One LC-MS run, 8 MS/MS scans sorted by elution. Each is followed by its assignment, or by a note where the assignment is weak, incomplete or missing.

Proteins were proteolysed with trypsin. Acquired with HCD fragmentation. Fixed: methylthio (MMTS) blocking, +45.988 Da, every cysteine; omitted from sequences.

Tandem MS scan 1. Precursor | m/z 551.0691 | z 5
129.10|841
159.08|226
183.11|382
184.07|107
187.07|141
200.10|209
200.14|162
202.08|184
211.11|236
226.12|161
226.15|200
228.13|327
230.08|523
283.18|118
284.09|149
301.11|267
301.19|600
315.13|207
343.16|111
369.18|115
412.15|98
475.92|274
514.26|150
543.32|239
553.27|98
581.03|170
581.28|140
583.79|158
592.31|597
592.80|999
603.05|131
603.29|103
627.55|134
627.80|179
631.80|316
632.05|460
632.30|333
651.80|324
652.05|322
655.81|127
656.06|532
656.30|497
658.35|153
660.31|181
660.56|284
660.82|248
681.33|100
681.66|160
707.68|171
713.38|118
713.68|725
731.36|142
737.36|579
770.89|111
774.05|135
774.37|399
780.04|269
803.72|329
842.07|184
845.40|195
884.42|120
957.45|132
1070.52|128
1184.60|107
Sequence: LNDAQAPKEEDNNKPGKEDN(deam)NKPGK
ID confidence: 0.90
Alternatives: LNDAQAPKEEDNNKPGKEDNN(deam)KPGK (confidence 0.05)
Localization is not certain.
Cleavages seen: 12 of 24; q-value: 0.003; Measured neutral mass: 2750.309 Da
Peak labels for the first candidate: y1-H2O at 129.10, a2 at 200.14, b2-NH3 at 211.11, b2 at 228.13, y3-H2O at 283.18, internal NDA at 301.11, y3 at 301.19, internal DAQ at 315.13, b3 at 343.16, y14^3 at 514.26, y5 at 543.32, y11-H2O^2 at 583.79, y11^2 at 592.80, y6 at 658.35, y18^3 at 681.33, y18^3 isotope at 681.66, y19^3 at 713.68, y20^3 at 737.36, y14^2 at 770.89, y21^3 at 780.04, y22^3 at 803.72, y23^3 at 842.07, y8-H2O at 884.42, y17^2 at 957.45, y11 at 1184.60

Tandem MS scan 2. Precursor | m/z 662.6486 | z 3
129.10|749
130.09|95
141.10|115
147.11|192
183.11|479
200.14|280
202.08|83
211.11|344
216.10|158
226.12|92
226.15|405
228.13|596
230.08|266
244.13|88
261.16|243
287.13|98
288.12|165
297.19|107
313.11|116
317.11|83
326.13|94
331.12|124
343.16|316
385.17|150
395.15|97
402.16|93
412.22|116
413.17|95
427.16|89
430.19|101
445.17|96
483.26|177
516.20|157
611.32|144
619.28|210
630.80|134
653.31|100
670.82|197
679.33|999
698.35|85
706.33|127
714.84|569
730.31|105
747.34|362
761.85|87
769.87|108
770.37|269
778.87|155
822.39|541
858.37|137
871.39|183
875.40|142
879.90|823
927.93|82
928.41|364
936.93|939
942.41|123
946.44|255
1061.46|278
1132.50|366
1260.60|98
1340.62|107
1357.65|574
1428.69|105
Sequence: LNDSQAPKADAQQNN(-nh3)FNK
ID confidence: 0.35
Alternatives: LNDSQAPKADAQQN(-nh3)NFNK (confidence 0.35)
Localization is not certain.
Measured neutral mass: 1984.924 Da
Peak labels for the first candidate: y1-H2O at 129.10, y1-NH3 at 130.09, y1 at 147.11, a2 at 200.14, internal ND-CO at 202.08, b2-NH3 at 211.11, internal SQ at 216.10, internal PK at 226.15, b2 at 228.13, internal ND at 230.08, y2-NH3 at 244.13, y2 at 261.16, internal SQA at 287.13, internal APK at 297.19, internal DSQ-H2O at 313.11, internal NDS at 317.11, b3-NH3 at 326.13, internal DSQ at 331.12, b3 at 343.16, internal DSQA at 402.16, b4-NH3 at 413.17, b4 at 430.19, internal NDSQ at 445.17, internal PKADA at 483.26, internal PKADAQ at 611.32, y5 at 619.28, y11^2 at 630.80, y12-NH3^2 at 670.82, y12^2 at 679.33, y13-NH3^2 at 706.33, y13^2 at 714.84, y6-NH3 at 730.31, y6 at 747.34, y14-H2O^2 at 769.87, y14-NH3^2 at 770.37, y14^2 at 778.87, y15^2 at 822.39, y7-NH3 at 858.37, y16-NH3^2 at 871.39, y7 at 875.40, y16^2 at 879.90, y17-H2O^2 at 927.93, y17-NH3^2 at 928.41, y17^2 at 936.93, y8 at 946.44, y9 at 1061.46, y10 at 1132.50, y11 at 1260.60, y12-NH3 at 1340.62, y12 at 1357.65, y13 at 1428.69

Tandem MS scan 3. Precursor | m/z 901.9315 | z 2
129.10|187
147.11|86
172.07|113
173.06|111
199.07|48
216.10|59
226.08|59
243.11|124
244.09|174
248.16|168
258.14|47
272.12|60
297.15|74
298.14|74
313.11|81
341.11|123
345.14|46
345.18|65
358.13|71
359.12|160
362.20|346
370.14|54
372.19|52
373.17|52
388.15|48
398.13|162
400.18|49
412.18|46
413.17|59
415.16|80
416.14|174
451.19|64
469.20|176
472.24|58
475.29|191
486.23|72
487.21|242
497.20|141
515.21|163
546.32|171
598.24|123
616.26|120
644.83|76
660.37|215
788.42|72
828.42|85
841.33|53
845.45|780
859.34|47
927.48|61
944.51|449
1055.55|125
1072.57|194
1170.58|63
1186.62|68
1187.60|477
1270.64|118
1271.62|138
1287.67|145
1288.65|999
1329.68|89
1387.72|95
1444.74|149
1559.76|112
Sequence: N(deam)GADGVTN(deam)QVGQNALNTK
ID confidence: 0.95
Cleavages seen: 16 of 17; Measured neutral mass: 1801.848 Da
Peak labels: y1-H2O at 129.10, y1 at 147.11, b2 at 173.06, a3 at 216.10, b3-H2O at 226.08, internal QN at 243.11, b3 at 244.09, y2 at 248.16, internal GVT at 258.14, internal DGV at 272.12, b4-H2O at 341.11, internal TN(deam)Q at 345.14, y3-NH3 at 345.18, b4 at 359.12, y3 at 362.20, internal DGVT at 373.17, a5 at 388.15, b5-H2O at 398.13, internal N(deam)QVG at 400.18, b5 at 416.14, y4 at 475.29, a6 at 487.21, b6-H2O at 497.20, b6 at 515.21, y5 at 546.32, b7-H2O at 598.24, b7 at 616.26, y12^2 at 644.83, y6 at 660.37, y7 at 788.42, y8-NH3 at 828.42, b9-H2O at 841.33, y8 at 845.45, b9 at 859.34, y9-NH3 at 927.48, y9 at 944.51, y10-NH3 at 1055.55, y10 at 1072.57, y11-NH3 at 1170.58, y11 at 1187.60, y12-H2O at 1270.64, y12-NH3 at 1271.62, y12 at 1288.65, y13 at 1387.72, y14 at 1444.74, y15 at 1559.76

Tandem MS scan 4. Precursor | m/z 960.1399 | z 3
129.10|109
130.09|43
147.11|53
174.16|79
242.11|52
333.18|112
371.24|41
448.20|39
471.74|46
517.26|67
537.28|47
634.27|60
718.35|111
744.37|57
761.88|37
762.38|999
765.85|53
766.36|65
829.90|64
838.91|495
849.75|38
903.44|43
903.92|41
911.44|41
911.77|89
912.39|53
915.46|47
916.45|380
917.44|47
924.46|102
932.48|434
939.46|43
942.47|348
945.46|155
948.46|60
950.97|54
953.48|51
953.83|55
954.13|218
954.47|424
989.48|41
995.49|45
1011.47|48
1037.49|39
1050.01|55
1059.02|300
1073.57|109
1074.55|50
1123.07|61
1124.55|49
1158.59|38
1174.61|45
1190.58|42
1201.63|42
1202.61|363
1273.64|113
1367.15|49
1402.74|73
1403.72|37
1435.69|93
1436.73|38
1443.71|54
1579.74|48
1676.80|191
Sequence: TIREFDPTLEPGSPDVIVQKGEDGEK plus a sodium ion in place of a proton (+21.982 Da), site not determined
ID confidence: 0.90
Measured neutral mass: 2877.398 Da
Peak labels: y1-H2O at 129.10, y1-NH3 at 130.09, y1 at 147.11, internal PGS at 242.11, y3 at 333.18, b3 at 371.24, y4 at 448.20, b8-H2O^2 at 471.74, b9^2 at 537.28, y6 at 634.27, y13^2 at 718.35, b6-H2O at 744.37, y14^2 at 761.88, b6 at 762.38, y16-H2O^2 at 829.90, y16^2 at 838.91, y17^2 at 903.44, b8-H2O at 942.47, b17^2 at 945.46, y18-H2O^2 at 950.97, precursor-H2O^3 at 954.13, precursor-NH3^3 at 954.47, y9 at 989.48, b19-H2O^2 at 1050.01, b19^2 at 1059.02, b9 at 1073.57, b20^2 at 1123.07, a10 at 1174.61, y11 at 1201.63, b10 at 1202.61, b23^2 at 1273.64, y13 at 1435.69, b13 at 1443.71, y15 at 1579.74, y16 at 1676.80

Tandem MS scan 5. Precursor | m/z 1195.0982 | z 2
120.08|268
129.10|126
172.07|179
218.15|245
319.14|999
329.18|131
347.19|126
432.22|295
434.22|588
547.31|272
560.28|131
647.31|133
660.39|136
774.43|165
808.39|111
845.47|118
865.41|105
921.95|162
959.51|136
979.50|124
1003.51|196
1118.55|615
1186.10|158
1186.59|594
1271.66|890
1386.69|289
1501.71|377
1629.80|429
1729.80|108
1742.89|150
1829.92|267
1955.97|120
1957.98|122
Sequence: NGFIQSLKDDPSQSPN(deam)LLSEAK
ID confidence: 0.85
Alternatives: NGFIQSLKDDPSQ(deam)SPNLLSEAK (confidence 0.05)
Localization is not certain.
Cleavages seen: 15 of 21; Measured neutral mass: 2388.182 Da
Peak labels for the first candidate: imm. F at 120.08, y1-H2O at 129.10, b2 at 172.07, y2 at 218.15, b3 at 319.14, y3-H2O at 329.18, y3 at 347.19, b4 at 432.22, y4 at 434.22, y5 at 547.31, b5 at 560.28, b6 at 647.31, y6 at 660.39, b16^2 at 865.41, b17^2 at 921.95, y9 at 959.51, y18^2 at 979.50, b9 at 1003.51, b10 at 1118.55, precursor-H2O^2 at 1186.10, precursor-NH3^2 at 1186.59, y12 at 1271.66, y13 at 1386.69, y14 at 1501.71, y15 at 1629.80, b16 at 1729.80, y16 at 1742.89, y17 at 1829.92, b18 at 1955.97, y18 at 1957.98

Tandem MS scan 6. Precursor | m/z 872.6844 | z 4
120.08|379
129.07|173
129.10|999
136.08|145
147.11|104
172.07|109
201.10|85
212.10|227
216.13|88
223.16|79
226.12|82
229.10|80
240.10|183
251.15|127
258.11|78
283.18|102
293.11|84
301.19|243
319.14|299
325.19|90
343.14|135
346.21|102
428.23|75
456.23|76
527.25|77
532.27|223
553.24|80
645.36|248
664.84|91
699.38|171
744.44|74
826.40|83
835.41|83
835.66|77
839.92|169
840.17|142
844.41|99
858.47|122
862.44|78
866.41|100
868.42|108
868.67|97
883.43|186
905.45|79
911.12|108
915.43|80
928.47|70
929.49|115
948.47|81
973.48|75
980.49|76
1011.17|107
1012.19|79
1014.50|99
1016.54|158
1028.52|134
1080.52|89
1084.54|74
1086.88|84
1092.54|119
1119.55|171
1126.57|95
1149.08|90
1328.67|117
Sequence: MPNLNADQRNGFIQSLKDDPSQSANVLGEAQK picked at isotope +2
ID confidence: 0.65
Alternatives: MPNLNADQRN(deam)GFIQSLKDDPSQSANVLGEAQK picked at isotope +1 (confidence 0.20)
The 1 Da shift has two readings: isotope or deamidation.
Taxon: Staphylococcus aureus; Measured neutral mass: 3486.708 Da (M+2 peak)
Peak labels for the first candidate: imm. F at 120.08, y1-H2O at 129.10, y1 at 147.11, a2 at 201.10, b2 at 229.10, internal GEA-H2O at 240.10, internal GEA at 258.11, internal NGF at 319.14, internal PNL at 325.19, b3 at 343.14, y3 at 346.21, a4 at 428.23, b4 at 456.23, y5 at 532.27, y6 at 645.36, y13^2 at 664.84, y16-NH3^2 at 835.41, y8 at 858.47, y9 at 929.49, y10 at 1016.54, y11-H2O at 1126.57, y13 at 1328.67

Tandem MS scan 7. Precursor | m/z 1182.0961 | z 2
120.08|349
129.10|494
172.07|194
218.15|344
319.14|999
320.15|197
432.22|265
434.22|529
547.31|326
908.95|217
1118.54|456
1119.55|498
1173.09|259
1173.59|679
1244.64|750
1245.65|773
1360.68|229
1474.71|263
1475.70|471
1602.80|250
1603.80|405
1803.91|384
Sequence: NGFIQSLKDDPSQSANLLSEAK picked at isotope +1
ID confidence: 0.45
Alternatives: NGFIQSLKDDPSQ(deam)SANLLSEAK (confidence 0.20); NGFIQSLKDDPSQSAN(deam)LLSEAK (confidence 0.15)
Measured neutral mass: 2362.178 Da (M+1 peak)
Peak labels for the first candidate: imm. F at 120.08, y1-H2O at 129.10, b2 at 172.07, y2 at 218.15, b3 at 319.14, b4 at 432.22, y4 at 434.22, y5 at 547.31, b10 at 1118.54, b10 isotope at 1119.55, precursor-NH3^2 at 1173.09, precursor-NH3^2 isotope at 1173.59, y12 at 1244.64, y12 isotope at 1245.65, y14 at 1474.71, y14 isotope at 1475.70, y15 at 1602.80, y15 isotope at 1603.80

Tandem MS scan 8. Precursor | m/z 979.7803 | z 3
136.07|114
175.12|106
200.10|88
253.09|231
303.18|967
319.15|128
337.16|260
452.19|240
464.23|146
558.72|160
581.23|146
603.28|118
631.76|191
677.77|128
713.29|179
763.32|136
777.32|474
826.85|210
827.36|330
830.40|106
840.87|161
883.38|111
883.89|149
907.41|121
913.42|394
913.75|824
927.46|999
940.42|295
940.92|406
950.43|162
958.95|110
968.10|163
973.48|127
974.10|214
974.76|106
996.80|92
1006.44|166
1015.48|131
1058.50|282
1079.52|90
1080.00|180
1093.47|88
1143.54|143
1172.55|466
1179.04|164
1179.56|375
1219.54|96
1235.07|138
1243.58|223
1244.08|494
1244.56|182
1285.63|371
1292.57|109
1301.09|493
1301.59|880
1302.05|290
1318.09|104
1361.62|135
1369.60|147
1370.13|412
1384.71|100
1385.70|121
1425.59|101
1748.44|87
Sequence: no peptide assigned
Measured neutral mass: 2936.319 Da